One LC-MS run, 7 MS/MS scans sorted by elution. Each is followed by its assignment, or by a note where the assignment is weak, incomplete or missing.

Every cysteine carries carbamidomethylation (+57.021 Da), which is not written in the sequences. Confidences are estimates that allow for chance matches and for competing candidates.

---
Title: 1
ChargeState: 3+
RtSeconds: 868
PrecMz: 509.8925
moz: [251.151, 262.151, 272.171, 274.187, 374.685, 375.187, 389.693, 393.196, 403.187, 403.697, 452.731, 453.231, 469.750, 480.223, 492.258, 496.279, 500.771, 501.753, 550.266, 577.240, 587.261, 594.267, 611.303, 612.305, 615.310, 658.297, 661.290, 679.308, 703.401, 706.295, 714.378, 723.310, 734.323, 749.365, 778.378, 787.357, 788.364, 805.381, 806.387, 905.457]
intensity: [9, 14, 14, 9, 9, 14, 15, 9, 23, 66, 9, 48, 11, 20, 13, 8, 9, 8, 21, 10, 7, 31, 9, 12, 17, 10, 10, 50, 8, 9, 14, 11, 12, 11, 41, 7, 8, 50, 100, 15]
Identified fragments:
| m/z | ion |
|---|---|
| 262.151 | y2 |
| 393.196 | y3 |
| 480.223 | y4 |
| 594.267 | y5 |
| 723.310 | y6 |
| 734.323 | b7 |
| 403.187 | b8(2+) |
| 577.240 | y5-17 |
| 787.357 | b8-18 |
Matches:
1. FSGHSFAAENSMSR (confidence 90%)

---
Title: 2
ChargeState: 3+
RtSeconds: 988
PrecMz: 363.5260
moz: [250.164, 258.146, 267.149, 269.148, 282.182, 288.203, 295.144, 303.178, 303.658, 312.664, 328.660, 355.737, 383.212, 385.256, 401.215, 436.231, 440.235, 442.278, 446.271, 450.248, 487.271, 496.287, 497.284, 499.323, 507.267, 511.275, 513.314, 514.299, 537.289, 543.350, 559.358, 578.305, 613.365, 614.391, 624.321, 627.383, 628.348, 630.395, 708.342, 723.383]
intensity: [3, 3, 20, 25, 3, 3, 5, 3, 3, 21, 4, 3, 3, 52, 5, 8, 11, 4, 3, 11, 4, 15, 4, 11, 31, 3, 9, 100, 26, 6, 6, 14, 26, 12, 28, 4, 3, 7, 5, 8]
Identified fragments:
| m/z | ion |
|---|---|
| 383.212 | y3 |
| 440.235 | y4 |
| 537.289 | y5 |
| 269.148 | y5(2+) |
| 624.321 | y6 |
| 312.664 | y6(2+) |
| 723.383 | y7 |
| 295.144 | b2 |
| 303.658 | y6-18(2+) |
| 267.149 | a2 |
| 258.146 | int AVS |
Matches:
1. FFAVSPGHAR (confidence 99%)

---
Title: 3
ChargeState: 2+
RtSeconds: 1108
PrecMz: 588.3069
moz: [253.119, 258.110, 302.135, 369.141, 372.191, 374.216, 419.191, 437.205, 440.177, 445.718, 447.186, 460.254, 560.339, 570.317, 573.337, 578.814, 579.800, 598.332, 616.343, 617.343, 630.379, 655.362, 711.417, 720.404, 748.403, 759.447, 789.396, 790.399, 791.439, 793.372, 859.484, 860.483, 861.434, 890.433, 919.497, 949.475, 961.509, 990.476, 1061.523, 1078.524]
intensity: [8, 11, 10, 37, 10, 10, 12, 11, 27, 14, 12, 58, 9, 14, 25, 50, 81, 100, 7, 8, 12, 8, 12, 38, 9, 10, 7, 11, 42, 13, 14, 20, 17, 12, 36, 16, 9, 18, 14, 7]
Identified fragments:
| m/z | ion |
|---|---|
| 598.332 | y5 |
| 711.417 | y6 |
| 961.509 | y8 |
| 302.135 | b3 |
| 447.186 | b4-18 |
| 579.800 | precursor-17(2+) |
Matches:
1. VDSYIPTPQR (confidence 75%)

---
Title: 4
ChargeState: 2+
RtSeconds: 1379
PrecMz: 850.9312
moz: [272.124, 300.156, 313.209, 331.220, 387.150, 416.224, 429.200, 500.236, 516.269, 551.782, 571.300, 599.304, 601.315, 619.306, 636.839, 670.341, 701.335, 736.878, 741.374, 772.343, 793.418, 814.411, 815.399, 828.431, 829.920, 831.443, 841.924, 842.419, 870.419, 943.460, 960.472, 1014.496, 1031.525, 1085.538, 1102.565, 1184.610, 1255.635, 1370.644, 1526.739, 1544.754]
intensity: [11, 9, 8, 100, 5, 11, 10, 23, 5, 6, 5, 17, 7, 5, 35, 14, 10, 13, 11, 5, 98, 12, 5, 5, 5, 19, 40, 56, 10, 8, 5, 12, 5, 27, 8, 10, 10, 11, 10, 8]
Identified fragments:
| m/z | ion |
|---|---|
| 331.220 | y2 |
| 831.443 | y7 |
| 960.472 | y8 |
| 1031.525 | y9 |
| 516.269 | y9(2+) |
| 1102.565 | y10 |
| 551.782 | y10(2+) |
| 601.315 | y11(2+) |
| 636.839 | y12(2+) |
| 736.878 | y14(2+) |
| 793.418 | y15(2+) |
| 300.156 | b3 |
| 429.200 | b4 |
| 500.236 | b5 |
| 599.304 | b6 |
| 670.341 | b7 |
| 741.374 | b8 |
| 870.419 | b9 |
| 1255.635 | b13 |
| 1370.644 | b14 |
| 1526.739 | b15 |
| 313.209 | y2-18 |
| 814.411 | y7-17 |
| 943.460 | y8-17 |
| 1014.496 | y9-17 |
| 1085.538 | y10-17 |
| 1184.610 | y11-17 |
| 841.924 | precursor-18(2+) |
| 842.419 | precursor-17(2+) |
| 272.124 | int AEA |
Matches:
1. DIAEAVAAEGQSIDRR (confidence 99%)

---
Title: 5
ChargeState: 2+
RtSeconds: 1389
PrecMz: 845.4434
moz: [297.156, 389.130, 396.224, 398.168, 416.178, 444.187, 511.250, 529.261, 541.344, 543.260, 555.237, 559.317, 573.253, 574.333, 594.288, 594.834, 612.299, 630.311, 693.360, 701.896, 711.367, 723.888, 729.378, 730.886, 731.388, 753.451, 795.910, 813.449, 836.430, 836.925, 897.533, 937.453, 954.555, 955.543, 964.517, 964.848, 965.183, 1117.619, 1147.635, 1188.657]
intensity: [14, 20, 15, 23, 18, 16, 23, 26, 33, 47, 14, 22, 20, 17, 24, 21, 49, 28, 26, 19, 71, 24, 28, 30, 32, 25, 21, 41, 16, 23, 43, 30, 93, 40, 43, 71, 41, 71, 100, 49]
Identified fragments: none made
Matches: unassigned

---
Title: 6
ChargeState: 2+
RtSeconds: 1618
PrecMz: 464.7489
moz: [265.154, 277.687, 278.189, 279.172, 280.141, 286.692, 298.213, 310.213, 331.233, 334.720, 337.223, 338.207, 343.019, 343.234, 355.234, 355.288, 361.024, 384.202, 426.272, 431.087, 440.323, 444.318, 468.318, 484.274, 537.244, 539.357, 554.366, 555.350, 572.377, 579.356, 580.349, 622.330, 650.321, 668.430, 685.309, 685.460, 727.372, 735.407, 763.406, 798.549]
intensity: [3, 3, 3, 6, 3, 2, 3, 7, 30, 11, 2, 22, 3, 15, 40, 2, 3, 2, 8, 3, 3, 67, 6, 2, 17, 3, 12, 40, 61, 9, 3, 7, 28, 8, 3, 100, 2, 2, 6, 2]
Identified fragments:
| m/z | ion |
|---|---|
| 279.172 | y2 |
| 280.141 | b3 |
| 537.244 | b6 |
| 650.321 | b7 |
| 763.406 | b8 |
| 622.330 | a7 |
Matches:
1. AHAGEALLF (confidence 60%)

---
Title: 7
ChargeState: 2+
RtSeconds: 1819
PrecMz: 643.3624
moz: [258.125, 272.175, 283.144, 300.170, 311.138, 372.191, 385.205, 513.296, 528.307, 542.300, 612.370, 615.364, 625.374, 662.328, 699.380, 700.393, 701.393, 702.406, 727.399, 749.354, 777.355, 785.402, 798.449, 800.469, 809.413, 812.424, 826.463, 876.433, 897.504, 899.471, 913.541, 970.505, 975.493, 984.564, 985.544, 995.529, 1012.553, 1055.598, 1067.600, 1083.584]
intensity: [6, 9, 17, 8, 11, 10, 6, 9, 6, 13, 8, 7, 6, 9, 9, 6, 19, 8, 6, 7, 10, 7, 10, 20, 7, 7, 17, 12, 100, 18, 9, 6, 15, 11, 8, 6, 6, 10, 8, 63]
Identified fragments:
| m/z | ion |
|---|---|
| 385.205 | b4 |
| 513.296 | b5 |
| 612.370 | b6 |
| 727.399 | b7 |
| 826.463 | b8 |
| 897.504 | b9 |
| 1083.584 | b10 |
| 542.300 | b10(2+) |
| 1012.553 | y9-18 |
| 258.125 | int AW |
| 272.175 | int WL-28 |
| 300.170 | int WL |
Matches:
1. LAAEKVDVAWLA (confidence 99%)

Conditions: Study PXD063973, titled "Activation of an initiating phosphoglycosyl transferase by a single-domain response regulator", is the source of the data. Origin (species): Myxococcus xanthus DK 1622. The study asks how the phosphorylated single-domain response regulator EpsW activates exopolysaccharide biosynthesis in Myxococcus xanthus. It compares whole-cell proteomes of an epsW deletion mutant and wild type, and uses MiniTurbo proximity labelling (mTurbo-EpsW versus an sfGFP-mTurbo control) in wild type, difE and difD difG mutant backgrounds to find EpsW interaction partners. The sample: strain: DK1622 background; material: cells. Peptides were produced with trypsin as the protease. Run on Orbitrap Exploris 480, fragmented with HCD.